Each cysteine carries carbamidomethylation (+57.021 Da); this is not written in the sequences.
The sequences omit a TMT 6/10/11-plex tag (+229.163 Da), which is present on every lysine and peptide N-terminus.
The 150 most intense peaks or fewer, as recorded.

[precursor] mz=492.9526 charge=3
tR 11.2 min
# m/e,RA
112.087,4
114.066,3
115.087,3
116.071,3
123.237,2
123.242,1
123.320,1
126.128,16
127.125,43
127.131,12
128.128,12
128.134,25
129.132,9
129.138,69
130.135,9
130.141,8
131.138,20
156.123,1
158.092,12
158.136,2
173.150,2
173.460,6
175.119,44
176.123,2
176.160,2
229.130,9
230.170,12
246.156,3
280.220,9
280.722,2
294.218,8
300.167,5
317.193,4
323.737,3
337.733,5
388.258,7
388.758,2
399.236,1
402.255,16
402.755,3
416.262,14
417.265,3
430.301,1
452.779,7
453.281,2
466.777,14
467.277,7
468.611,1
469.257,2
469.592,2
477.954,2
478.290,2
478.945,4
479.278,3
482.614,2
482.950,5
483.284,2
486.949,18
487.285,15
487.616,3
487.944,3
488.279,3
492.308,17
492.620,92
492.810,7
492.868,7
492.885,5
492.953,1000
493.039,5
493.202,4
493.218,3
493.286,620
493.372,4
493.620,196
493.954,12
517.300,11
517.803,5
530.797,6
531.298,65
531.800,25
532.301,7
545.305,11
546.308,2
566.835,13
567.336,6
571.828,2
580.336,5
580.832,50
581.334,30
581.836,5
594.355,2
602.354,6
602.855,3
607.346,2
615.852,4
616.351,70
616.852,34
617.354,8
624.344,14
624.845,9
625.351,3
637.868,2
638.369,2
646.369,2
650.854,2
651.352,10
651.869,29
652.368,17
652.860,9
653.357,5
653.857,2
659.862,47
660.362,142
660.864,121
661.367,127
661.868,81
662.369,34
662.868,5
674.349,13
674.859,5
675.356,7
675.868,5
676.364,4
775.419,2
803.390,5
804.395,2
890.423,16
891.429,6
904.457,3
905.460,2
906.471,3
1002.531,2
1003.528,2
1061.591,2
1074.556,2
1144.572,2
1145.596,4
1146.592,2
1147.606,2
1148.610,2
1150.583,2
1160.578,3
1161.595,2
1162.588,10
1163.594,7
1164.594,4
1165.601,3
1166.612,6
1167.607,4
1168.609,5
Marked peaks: y1 (175.119), y2 (246.156), y3 (317.193), y4 (416.262), y5 (545.305), y6 (674.349), y7 (803.390), y8 (890.423), b1 2+ (294.218), b2 2+ (337.733), b3 2+ (402.255), b4 2+ (466.777), b5 (1061.591), b5 2+ (531.298), b6 2+ (580.832), b7 2+ (616.351), b8 2+ (651.869), y1-NH3 (158.092), y2-NH3 (229.130), y3-NH3 (300.167), y4-NH3 (399.236), b6-H2O 2+ (571.828), b7-H2O 2+ (607.346), p-H2O 3+ (486.949), p 3+ (492.953), R-NH3 immonium (112.087), intact tag (230.170), tag reporter (126.128), tag reporter (127.125), tag reporter (127.131), tag reporter (128.128), tag reporter (128.134), tag reporter (129.132), tag reporter (129.138), tag reporter (130.135), tag reporter (130.141), tag reporter (131.138), y1 iso1 (176.123), b3 2+ iso1 (402.755), y4 iso1 (417.265), b4 2+ iso1 (467.277), p-H2O 3+ iso1 (487.285), p-H2O 3+ iso2 (487.616), b5 2+ iso1 (531.800), b5 2+ iso2 (532.301), y5 iso1 (546.308), b6 2+ iso1 (581.334), b6 2+ iso2 (581.836), b7 2+ iso1 (616.852), b7 2+ iso2 (617.354), b8 2+ iso1 (652.368), y6 iso1 (675.356), y6 iso2 (676.364), y7 iso1 (804.395), y8 iso1 (891.429)
Suggested sequence: KSEEEVAAR
ID confidence: near certain, 99%
Modified residues: only the fixed ones
Theoretical neutral mass: 1475.8350 Da
Precursor error: +0.7 ppm
Share of listed intensity explained: 50%
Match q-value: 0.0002
Source protein: Lactotransferrin (LTF, P02788)
Organism: Homo sapiens
Observed mass: 1475.836 Da

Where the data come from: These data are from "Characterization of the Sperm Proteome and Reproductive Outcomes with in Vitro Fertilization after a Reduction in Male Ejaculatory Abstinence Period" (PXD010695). Derived from Homo sapiens. Recorded for this sample: material: sperm from semen; clinical group: normal. The protein sample was treated with trypsin for digestion. Data were collected with HCD fragmentation on Orbitrap Fusion.